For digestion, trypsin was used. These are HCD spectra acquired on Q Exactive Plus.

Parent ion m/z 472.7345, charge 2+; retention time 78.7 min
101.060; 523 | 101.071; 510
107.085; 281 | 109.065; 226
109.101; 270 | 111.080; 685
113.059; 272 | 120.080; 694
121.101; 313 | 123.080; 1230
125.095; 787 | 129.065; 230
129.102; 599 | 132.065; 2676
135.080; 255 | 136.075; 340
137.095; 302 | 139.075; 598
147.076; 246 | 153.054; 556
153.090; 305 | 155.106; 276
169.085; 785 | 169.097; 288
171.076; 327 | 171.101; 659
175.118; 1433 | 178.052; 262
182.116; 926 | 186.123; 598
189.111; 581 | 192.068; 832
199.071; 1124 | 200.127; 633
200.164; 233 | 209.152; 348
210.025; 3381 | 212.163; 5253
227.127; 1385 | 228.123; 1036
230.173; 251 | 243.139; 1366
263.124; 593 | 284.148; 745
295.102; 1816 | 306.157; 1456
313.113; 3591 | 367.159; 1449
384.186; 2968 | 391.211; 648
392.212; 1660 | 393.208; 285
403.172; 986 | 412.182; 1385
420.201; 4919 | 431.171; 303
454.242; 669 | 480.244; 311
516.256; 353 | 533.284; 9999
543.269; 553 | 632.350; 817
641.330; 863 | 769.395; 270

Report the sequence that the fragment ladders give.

The precursor m/z of 472.7345 at charge 2+ translates to a neutral mass of 943.454 Da.

We read the y series from the C-terminus, starting from water plus a proton (19.018):
y1 175.118: +156.100 = R
y2 306.157: +131.039 = M
y3 420.201: +114.044 = N
y4 533.284: +113.083 = L/I
y5 632.350: +99.066 = V
Interval from the last y ion to the full peptide (MH+): 312.11 = an open gap

The b ions, taken from the N-terminus, build up from a proton (1.007):
b 199.071: +198.064 = an open gap
b 313.113: +114.042 = N
b 412.182: +99.069 = V

So far the sequence reads <gap 198.064>NVLNMR, with masses in place of the unread parts. L stands for leucine or isoleucine, which have the same mass.

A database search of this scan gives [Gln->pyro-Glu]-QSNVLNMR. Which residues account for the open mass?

198.064: [Gln->pyro-Glu]-QS, 198.064 by calculation
Its calculated mass is 943.455 Da, and the precursor gives 943.454.

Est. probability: 0.99
Assigned peaks:
101.071 Q immonium
171.076 a2
175.118 y1
199.071 b2
295.102 b3-18
306.157 y2
313.113 b3
384.186 a4
403.172 y3-17
412.182 b4
420.201 y3
516.256 y4-17
533.284 y4
632.350 y5